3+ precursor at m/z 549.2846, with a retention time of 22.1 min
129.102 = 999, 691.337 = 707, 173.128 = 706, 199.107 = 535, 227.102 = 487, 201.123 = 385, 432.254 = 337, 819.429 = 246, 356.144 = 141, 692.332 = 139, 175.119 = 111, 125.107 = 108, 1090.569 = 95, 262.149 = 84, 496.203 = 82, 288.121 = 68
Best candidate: LSPEEGTLKGSDGISR
Assignment confidence: probable
Calculated mass: 1644.8319 Da
Mass error: +0.1 ppm
Matched intensity: 73%
Backbone bonds with an ion: 7 of 15
Protein match: Scol-DUF3472 (A0A646QFL5)
Position in protein: 37-52
Measured neutral mass: 1644.832 Da
Order not fixed by the main ion series: L1-S2, P3-E5, G6-L8, G10-D12, G13-I14
Ion assignments: y7 (691.337); a2 (173.128); internal PE-CO (199.107); internal PE (227.102); b2 (201.123); y4 (432.254); y8 (819.429); internal PEE (356.144); y1 (175.119); y11 (1090.569); y2 (262.149)

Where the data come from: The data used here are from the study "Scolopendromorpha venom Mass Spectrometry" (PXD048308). Conditions of this sample: organism: Hemiscolopendra marginata; material: whole venom; extract: tryptic digest with spiked E. coli protein standards. Proteins were proteolysed with trypsin. Data acquired on Q Exactive HF.